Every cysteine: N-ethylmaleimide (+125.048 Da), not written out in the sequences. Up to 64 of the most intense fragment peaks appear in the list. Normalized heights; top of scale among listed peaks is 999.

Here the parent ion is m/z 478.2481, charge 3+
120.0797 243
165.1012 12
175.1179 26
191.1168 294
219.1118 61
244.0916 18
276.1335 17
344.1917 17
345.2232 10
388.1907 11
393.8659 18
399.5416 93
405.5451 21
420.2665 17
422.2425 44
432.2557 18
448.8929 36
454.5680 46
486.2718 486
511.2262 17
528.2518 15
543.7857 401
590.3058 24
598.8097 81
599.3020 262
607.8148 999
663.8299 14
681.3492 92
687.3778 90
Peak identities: 175.1179: y1, 345.2232: y3, 432.2557: y4, 687.3778: y7, 344.1917: y7^2, 422.2425: y8^2, 486.2718: y9^2, 543.7857: y10^2, 607.8148: y11^2, 405.5451: y11^3, 681.3492: y12^2, 454.5680: y12^3, 219.1118: b2, 598.8097: y11-18^2, 599.3020: y11-17^2, 191.1168: a2, 244.0916: int QD, 276.1335: int FQ, 528.2518: int QDQR, 120.0797: F immonium
Interpretation: AFQDQRPGTSGLR (0.99)
PTMs: none
Molecular formula: C60H97N21O20
Explained intensity: 93%
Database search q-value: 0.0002
Precursor neutral mass: 1431.722 Da
Order taken from the database: P7-T9, G11-L12

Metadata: The study's record names Yarrowia lipolytica and Rhodotorula toruloides. Digestion protease: trypsin. The fragmentation method was HCD.